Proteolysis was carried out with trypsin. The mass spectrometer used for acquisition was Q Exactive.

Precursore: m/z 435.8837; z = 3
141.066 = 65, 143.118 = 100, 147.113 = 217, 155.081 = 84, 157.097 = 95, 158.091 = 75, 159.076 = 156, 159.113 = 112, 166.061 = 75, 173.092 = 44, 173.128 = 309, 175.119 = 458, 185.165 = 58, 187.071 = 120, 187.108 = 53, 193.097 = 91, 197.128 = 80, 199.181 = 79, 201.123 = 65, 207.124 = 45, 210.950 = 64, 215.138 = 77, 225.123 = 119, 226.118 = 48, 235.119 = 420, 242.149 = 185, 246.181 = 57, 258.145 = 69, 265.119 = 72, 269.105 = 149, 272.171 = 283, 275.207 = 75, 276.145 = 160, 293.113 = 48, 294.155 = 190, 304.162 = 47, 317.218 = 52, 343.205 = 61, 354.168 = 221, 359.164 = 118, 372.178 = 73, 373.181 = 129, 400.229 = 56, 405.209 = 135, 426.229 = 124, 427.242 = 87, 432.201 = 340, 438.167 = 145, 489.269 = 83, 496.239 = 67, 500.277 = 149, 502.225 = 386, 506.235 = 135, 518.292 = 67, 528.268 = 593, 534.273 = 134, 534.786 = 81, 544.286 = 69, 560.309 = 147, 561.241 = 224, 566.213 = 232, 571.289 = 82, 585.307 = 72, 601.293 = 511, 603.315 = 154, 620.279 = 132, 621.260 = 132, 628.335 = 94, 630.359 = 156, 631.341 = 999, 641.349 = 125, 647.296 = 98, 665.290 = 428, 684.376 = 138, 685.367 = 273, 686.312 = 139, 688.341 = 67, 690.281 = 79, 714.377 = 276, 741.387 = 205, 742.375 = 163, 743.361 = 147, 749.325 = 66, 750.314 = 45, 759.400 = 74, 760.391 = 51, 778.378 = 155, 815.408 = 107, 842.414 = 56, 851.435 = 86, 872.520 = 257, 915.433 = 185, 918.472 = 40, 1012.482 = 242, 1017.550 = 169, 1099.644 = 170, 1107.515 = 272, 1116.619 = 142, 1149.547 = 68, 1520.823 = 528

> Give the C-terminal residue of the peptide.
Arginine (R)

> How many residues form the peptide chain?
Number of residues: 11.

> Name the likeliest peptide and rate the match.
  GVHPHIVEM(ox)DR [almost certain]

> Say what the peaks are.
b5	528.268
y5-CH4SO	601.293
y1	175.119
y5	665.290
y4-CH4SO	502.225
y6-CH4SO	714.377
y8	1012.482
b3	294.155
y7	915.433
b3-H2O	276.145
y6	778.378
y3-CH4SO	373.181
b6	641.349
b8-H2O++	426.229
b2	157.097
y7-CH4SO	851.435
y1-NH3	158.091
internal HPH	372.178
y9	1149.547